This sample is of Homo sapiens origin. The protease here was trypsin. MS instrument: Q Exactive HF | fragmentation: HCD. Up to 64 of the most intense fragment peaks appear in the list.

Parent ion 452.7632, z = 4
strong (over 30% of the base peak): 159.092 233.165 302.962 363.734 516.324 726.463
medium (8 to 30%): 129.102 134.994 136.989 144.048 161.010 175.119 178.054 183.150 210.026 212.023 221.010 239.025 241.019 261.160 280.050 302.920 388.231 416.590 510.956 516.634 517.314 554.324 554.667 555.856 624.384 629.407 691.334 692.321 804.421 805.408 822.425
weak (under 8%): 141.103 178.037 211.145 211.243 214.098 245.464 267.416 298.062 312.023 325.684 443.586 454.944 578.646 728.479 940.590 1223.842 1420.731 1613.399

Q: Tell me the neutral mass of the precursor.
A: 1807.024 Da, i.e. (m/z − 1.00728) × 4.

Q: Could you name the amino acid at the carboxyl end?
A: Arginine, i.e. R.

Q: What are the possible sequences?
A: {"FIWNHGITLPLKNVR": "very strong"}

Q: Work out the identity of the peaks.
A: 159.092 [imm. W], 175.119 [y1], 183.150 [int. LP-28], 211.145 [int. LP], 233.165 [a2], 261.160 [b2], 363.734 [y6(2+)], 388.231 [y3], 416.590 [y11(3+)], 516.324 [y4], 516.634 [y13(3+)], 554.324 [y14(3+)], 555.856 [y10(2+)], 624.384 [y11(2+)], 629.407 [y5], 726.463 [y6], 940.590 [y8]

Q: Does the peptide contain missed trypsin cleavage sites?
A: 1 in total, after K12.